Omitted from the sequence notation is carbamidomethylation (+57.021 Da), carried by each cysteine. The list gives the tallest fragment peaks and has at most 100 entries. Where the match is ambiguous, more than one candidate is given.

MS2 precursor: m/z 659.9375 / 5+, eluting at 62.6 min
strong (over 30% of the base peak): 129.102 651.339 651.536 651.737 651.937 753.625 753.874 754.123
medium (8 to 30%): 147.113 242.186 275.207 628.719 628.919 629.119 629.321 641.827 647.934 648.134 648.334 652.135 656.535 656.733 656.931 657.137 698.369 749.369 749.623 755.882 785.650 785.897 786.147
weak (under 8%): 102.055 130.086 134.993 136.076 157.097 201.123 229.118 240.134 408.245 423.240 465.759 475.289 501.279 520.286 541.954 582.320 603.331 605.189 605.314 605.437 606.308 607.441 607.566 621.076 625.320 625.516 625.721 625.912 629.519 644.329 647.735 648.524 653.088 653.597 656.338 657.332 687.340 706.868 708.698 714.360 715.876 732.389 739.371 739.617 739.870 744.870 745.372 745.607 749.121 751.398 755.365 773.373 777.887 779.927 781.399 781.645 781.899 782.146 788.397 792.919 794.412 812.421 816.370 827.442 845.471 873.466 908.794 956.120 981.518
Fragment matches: 102.06: immonium E | 129.10: a1 | 130.09: y1-NH3 | 136.08: immonium Y | 147.11: y1 | 157.10: b1 | 275.21: y2 | 423.24: y7²⁺ | 475.29: y4 | 520.29: y13³⁺ | 582.32: y15³⁺ | 628.72: y27⁵⁺ | 628.92: y27⁵⁺ iso1 | 629.12: y27⁵⁺ iso2 | 629.32: y27⁵⁺ iso3 | 656.34: p-H2O⁵⁺ | 656.54: p-NH3⁵⁺ | 656.73: p-NH3⁵⁺ iso1 | 656.93: p-NH3⁵⁺ iso2 | 657.14: p-NH3⁵⁺ iso3 | 706.87: y12-H2O²⁺ | 708.70: y18³⁺ | 715.88: y12²⁺ | 732.39: y6 | 751.40: y19³⁺ | 779.93: y13²⁺ | 794.41: y20³⁺ | 816.37: b7 | 827.44: y21³⁺ | 845.47: y7 | 908.79: y23³⁺
Suggested sequence: [+43.0058]-LKGTEDEVEKYSESVKEAQEKLEQAEKK
Reliability: very high, 98%
Elemental formula: C140H231N37O54
Monoisotopic mass: 3294.6467 Da
Mass error: +1.3 ppm
Matched intensity: 28%
Bond coverage: 14 of 27
Species: Homo sapiens
Order taken from the database: K2-E5, D6-E7, Y11-E13, S14-V15, E17-K21, E23-Q24, A25-E26

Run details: Organism: Homo sapiens. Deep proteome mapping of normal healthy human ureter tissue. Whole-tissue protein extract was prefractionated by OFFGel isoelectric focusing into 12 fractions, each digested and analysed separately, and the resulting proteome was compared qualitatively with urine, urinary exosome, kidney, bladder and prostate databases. Experimental condition: run type: fraction series; material: ureter tissue; clinical group: healthy; extract: whole tissue protein extract, OFFGel isoelectric focusing prefractionation, tryptic digest; method: Q Exactive, 120 min reversed-phase gradient, DDA; fraction: OFFGel fraction 2. The proteins were cleaved with trypsin. Peptides were fragmented with HCD.